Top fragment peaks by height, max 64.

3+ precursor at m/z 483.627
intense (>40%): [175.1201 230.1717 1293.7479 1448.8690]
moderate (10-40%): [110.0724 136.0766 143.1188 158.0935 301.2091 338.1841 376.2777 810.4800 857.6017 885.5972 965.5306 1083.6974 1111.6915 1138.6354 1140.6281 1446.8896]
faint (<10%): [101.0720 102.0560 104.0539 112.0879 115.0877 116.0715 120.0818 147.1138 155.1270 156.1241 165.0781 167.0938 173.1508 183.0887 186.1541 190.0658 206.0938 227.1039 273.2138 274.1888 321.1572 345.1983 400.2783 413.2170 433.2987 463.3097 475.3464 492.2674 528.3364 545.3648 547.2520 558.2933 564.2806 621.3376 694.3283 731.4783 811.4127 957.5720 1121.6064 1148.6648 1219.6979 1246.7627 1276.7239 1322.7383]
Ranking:
#1 (tmt)-AVQK(tmt)PEYR - very strong
PTMs: a TMT 6/10/11-plex tag on the N-terminus and a TMT 6/10/11-plex tag on K4; Chemical formula: C60[13C]8H111N15[15N]2O17; Calculated monoisotopic mass: 1447.8553 Da; Backbone bonds with an ion: 6 of 7; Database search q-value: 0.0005; Protein: Transaldolase (tal, Q0K979); Position in protein: 41-48; Organism: Cupriavidus necator; Residues whose order the peaks leave open: P5-E6
Fragment assignments: [(101.0720, "imm(Q)"), (102.0560, "imm(E)"), (112.0879, "imm(R-NH3)"), (136.0766, "imm(Y)"), (158.0935, "y1-NH3"), (175.1201, "y1"), (230.1717, "whole tag"), (273.2138, "a1"), (301.2091, "b1"), (321.1572, "y2-NH3"), (338.1841, "y2"), (400.2783, "b2"), (528.3364, "b3"), (547.2520, "y4-NH3"), (564.2806, "y4"), (857.6017, "a4"), (885.5972, "b4"), (1083.6974, "a6"), (1111.6915, "b6"), (1148.6648, "y7"), (1448.8690, "p")]

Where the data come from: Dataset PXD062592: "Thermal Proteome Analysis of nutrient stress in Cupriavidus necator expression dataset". Organism(s): Cupriavidus necator H16. Proteolytic enzyme: trypsin. The instrument used was Q Exactive. The software merged each recognised isotope cluster into one peak at charge 1.